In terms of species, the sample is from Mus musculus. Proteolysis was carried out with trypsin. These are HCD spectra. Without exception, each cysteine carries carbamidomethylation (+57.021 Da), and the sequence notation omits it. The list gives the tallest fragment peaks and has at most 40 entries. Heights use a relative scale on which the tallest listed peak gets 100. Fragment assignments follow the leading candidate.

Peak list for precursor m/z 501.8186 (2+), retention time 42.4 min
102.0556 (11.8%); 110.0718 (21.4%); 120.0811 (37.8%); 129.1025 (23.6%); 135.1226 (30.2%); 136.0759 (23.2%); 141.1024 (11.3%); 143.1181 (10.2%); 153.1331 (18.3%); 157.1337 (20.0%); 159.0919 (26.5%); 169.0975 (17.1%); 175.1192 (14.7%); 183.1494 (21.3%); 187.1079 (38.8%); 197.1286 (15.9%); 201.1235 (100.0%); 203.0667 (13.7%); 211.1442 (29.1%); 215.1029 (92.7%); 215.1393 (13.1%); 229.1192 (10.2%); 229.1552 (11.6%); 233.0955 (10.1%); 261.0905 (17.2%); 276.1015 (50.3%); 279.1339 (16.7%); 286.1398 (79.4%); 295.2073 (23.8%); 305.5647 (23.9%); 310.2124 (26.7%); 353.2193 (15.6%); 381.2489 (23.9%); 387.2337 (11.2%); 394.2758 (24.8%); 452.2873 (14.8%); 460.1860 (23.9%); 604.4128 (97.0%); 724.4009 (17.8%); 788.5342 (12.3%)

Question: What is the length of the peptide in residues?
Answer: Number of residues: 10.

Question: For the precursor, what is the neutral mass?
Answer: 1001.623 Da. Working: subtract the proton mass 1.00728 from the m/z, then multiply by 2.

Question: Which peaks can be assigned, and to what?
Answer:
mz,ion
153.1331,y1 +K(+6)
295.2073,y3 +AA
394.2758,y4 +V
604.4128,y6 +PI
788.5342,y8 +AI
452.2873,y9²⁺ +D
215.1029,b2 +VD
286.1398,b3 +A
135.1226,y1-H2O
187.1079,a2
310.2124,internal PIV
381.2489,internal PIVA

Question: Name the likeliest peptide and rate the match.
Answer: VDAIPIVAAK(+6) 99%

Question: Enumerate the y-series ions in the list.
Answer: y1, y3, y4, y6, y8 and y9.

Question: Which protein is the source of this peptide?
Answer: Nebulin (Neb, A0A571BF58), residues 3255 to 3264.

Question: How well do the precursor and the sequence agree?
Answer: The computed m/z is 501.8181; the error is therefore +1.0 ppm.

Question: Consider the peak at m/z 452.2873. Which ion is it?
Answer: m/z 452.2873 = y9²⁺; the last 9 residues (DAIPIVAAK), charge 2+.